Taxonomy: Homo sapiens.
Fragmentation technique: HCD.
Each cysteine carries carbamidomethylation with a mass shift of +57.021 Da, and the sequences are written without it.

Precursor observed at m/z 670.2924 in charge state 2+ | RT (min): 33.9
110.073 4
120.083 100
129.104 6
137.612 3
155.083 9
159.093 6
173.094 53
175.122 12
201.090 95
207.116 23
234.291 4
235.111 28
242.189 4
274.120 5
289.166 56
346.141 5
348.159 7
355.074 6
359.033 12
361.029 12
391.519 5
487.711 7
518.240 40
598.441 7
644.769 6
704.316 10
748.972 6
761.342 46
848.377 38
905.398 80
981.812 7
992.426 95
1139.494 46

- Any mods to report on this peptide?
  Modifications to report: none.

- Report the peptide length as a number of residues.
  Residue count: 12.

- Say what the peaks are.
  y1 at 175.122, y2 at 289.166, y4 at 518.240, y5 at 704.316, y6 at 761.342, y7 at 848.377, y8 at 905.398, y9 at 992.426, y10 at 1139.494, b2 at 201.090, b3 at 348.159, y9-H2O++ at 487.711, a2 at 173.094, internal FS-CO at 207.116, internal FS at 235.111, imm. F at 120.083, imm. W at 159.093

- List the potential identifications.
  AEFSGSGWNDNR
Confidence in the match: 0.99

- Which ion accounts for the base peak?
  Peak at m/z 120.083, assigned imm. F: the immonium ion of phenylalanine.

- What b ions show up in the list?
  b2 and b3.

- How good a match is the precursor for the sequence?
  The calculated m/z comes out at 670.2867, for an error of +8.5 ppm.